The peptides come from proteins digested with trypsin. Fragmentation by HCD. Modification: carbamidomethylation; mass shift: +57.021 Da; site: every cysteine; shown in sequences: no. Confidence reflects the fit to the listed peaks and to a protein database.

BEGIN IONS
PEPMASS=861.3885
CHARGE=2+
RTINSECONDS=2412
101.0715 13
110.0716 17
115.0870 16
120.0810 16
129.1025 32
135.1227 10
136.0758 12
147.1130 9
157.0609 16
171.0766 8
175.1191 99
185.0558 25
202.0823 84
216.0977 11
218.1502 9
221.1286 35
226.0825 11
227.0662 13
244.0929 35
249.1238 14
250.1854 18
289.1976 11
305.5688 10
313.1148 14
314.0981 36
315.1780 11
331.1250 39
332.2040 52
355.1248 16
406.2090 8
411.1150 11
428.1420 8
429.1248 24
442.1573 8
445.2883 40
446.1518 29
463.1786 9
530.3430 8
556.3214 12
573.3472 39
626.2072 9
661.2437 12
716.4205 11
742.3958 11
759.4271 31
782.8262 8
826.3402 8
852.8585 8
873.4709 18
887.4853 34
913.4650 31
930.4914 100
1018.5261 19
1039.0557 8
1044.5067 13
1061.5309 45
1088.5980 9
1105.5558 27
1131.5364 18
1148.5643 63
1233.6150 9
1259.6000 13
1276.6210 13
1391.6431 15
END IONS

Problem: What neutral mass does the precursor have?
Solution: The neutral mass is 1720.762 Da, from (m/z − 1.00728) × 2.

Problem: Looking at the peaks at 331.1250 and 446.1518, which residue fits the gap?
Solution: Between the peaks lies a gap of 115.0268, matching aspartate (D), for which the residue mass is 115.0269.

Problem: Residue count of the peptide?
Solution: Its length is 14 residues.

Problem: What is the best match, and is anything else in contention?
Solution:
1. SNEDQSMGNWQIR(cit)R [probable, 90%]

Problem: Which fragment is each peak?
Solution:
mz,ion
930.4914,y7
175.1191,y1
202.0823,b2
1148.5643,y9
332.2040,y2
1061.5309,y8
445.2883,y3
573.3472,y4
331.1250,b3
314.0981,b3-NH3
244.0929,int(NE)
759.4271,y5
913.4650,y7-NH3
446.1518,b4
185.0558,b2-NH3
429.1248,b4-NH3
1131.5364,y9-NH3
873.4709,y6
1391.6431,y11
313.1148,b3-H2O
1276.6210,y10
1044.5067,y8-NH3
101.0715,immonium Q
1259.6000,y10-NH3
661.2437,b6
556.3214,y4-NH3
742.3958,y5-NH3
315.1780,y2-NH3
226.0825,int(NE-H2O)
216.0977,int(QS)
428.1420,b4-H2O

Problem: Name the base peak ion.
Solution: The peak at m/z 930.4914 is assigned to y7, which represents the last 7 residues (GNWQIRR), charge 1+.

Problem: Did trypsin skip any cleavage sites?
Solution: None were missed.

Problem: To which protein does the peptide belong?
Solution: Prelamin-A/C (Lmna, P48678), residues 458 to 471.